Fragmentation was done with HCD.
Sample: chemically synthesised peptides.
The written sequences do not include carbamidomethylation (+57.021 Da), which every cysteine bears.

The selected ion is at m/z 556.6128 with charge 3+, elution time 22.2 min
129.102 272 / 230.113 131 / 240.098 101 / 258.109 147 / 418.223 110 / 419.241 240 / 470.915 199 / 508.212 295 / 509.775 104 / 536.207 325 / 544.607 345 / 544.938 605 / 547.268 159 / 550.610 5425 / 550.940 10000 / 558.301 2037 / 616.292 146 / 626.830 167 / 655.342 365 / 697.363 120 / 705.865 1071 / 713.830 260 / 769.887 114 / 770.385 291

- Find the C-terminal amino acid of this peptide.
  That is arginine (R).

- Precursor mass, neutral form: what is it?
  From (m/z − 1.00728) × 3 we get 1666.817 Da.

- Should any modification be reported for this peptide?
  Negative.

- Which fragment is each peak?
  419.241: y3; 509.775: y8++; 558.301: y9++; 626.830: y10++; 655.342: y11++; 705.865: y12++; 470.915: y12+++; 770.385: y13++; 258.109: b2; 240.098: b2-H2O; 536.207: b5-NH3; 616.292: b11-H2O++; 230.113: a2; 550.610: precursor-H2O+++; 550.940: precursor-NH3+++; 697.363: internal PSLQRD

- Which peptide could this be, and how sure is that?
  1. QETGHPSLQRDFPR: secure, 99%